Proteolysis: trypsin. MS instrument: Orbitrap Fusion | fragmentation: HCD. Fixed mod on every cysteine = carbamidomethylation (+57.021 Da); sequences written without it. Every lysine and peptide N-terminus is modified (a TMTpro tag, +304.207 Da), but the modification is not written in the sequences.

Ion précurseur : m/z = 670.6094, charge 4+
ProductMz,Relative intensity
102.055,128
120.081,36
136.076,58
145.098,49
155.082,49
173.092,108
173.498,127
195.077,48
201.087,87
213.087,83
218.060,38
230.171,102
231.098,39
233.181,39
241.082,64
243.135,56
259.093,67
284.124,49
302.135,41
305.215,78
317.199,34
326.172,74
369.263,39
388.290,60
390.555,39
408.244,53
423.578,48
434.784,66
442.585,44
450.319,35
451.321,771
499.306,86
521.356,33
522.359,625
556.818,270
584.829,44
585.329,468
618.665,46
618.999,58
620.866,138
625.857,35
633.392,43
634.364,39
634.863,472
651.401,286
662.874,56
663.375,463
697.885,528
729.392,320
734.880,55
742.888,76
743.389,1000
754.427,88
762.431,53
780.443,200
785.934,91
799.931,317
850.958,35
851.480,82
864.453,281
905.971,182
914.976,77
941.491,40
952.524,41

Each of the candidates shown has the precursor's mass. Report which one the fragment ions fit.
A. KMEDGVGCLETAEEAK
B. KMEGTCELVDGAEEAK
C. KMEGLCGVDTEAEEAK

Candidate A.

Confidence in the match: near certain, 99%
Peaks accounted for: 102.06 imm(E) | 145.10 int(TA-CO) | 155.08 int(TA-H2O) | 173.09 int(TA) | 201.09 int(AE) | 213.09 int(ET-H2O) | 218.06 int(GC) | 231.10 int(ET) | 241.08 int(EE-H2O) | 243.14 int(LE) | 259.09 int(EE) | 284.12 int(ETA-H2O) | 302.14 int(ETA) | 305.22 tag ion | 317.20 y3-H2O^2 | 369.26 b1^2 | 434.78 b2^2 | 451.32 y1 | 499.31 b3^2 | 522.36 y2 | 556.82 b4^2 | 585.33 b5^2 | 625.86 b6-H2O^2 | 633.39 y3-H2O | 634.86 b6^2 | 651.40 y3 | 663.38 b7^2 | 734.88 b8-NH3^2 | 743.39 b8^2 | 762.43 y4-H2O | 780.44 y4 | 799.93 b9^2 | 851.48 y5 | 864.45 b10^2 | 905.97 b11-H2O^2 | 914.98 b11^2 | 941.49 b12-H2O^2 | 952.52 y6